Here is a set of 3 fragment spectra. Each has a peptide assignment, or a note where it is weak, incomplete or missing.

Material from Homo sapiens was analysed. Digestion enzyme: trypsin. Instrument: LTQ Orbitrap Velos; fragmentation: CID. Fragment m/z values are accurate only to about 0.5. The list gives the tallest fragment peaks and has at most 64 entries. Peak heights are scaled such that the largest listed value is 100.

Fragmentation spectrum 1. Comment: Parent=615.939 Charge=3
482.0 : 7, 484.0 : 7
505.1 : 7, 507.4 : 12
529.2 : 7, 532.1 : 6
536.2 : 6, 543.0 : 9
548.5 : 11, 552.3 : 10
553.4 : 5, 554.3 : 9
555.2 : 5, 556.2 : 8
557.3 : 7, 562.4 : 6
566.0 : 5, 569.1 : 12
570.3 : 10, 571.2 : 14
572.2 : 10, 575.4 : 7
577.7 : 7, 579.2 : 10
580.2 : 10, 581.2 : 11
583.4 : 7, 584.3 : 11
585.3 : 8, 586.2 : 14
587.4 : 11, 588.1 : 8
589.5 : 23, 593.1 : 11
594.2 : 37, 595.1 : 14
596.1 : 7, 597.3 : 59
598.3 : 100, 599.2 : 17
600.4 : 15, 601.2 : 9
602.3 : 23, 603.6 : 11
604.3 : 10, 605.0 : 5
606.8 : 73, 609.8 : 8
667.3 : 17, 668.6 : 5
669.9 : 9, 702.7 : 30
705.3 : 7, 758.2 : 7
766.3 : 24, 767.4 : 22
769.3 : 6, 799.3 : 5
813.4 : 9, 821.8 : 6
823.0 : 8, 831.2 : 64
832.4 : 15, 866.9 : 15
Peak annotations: 507.4 is y5, 769.3 is y7, 602.3 is y10^2, 702.7 is y12^2, 766.3 is y13^2, 831.2 is y14^2, 669.9 is b11^2, 705.3 is b12^2, 609.8 is precursor-H2O^3
Top candidate: LAEQAERYDDM[Oxidation]ASAMK as its M+1 isotope (confidence 85%); alternatively anything else (confidence 15%)

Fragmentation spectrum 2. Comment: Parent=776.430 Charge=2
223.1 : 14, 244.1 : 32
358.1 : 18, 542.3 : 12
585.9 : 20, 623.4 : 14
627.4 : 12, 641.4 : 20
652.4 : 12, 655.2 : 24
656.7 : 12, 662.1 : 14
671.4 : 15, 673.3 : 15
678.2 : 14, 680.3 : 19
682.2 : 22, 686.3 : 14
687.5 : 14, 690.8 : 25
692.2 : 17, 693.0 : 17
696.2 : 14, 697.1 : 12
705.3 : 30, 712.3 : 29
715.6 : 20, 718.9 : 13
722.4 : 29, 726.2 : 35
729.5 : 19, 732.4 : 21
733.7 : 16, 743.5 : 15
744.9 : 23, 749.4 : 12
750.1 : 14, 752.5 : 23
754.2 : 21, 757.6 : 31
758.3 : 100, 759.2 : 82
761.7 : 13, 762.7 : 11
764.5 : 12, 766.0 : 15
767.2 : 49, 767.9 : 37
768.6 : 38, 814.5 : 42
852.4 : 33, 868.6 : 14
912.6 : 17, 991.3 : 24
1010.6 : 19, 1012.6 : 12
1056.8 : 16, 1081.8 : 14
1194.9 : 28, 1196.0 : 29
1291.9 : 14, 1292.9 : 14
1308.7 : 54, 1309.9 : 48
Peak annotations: nothing assigned
Top candidate: no confident match

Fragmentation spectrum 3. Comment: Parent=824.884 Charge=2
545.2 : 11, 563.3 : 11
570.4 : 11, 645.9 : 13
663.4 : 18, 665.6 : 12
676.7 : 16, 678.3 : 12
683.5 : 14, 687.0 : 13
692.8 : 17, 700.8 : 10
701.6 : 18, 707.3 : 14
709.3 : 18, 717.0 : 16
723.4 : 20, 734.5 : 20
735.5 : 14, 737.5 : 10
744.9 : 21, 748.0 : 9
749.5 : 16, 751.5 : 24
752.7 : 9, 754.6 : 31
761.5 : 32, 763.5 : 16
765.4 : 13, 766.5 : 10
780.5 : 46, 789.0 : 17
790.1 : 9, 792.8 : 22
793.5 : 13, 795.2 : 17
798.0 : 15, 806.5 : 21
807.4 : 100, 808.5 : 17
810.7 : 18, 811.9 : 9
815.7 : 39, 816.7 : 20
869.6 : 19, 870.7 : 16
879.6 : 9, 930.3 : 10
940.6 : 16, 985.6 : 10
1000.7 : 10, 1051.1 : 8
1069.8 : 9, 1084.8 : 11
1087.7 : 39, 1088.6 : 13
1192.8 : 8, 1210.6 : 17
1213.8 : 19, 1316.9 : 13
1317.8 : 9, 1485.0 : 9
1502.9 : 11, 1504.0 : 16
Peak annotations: 709.3 is y6, 780.5 is y7, 1210.6 is y11, 683.5 is b6, 754.6 is b7, 869.6 is b8, 940.6 is b9, 1087.7 is b10, 1502.9 is b14, 1069.8 is b10-H2O, 815.7 is precursor-H2O^2, 1088.6 is b10+i
Top candidate: LVILDEADAM[Oxidation]TQDAQ (confidence 99%)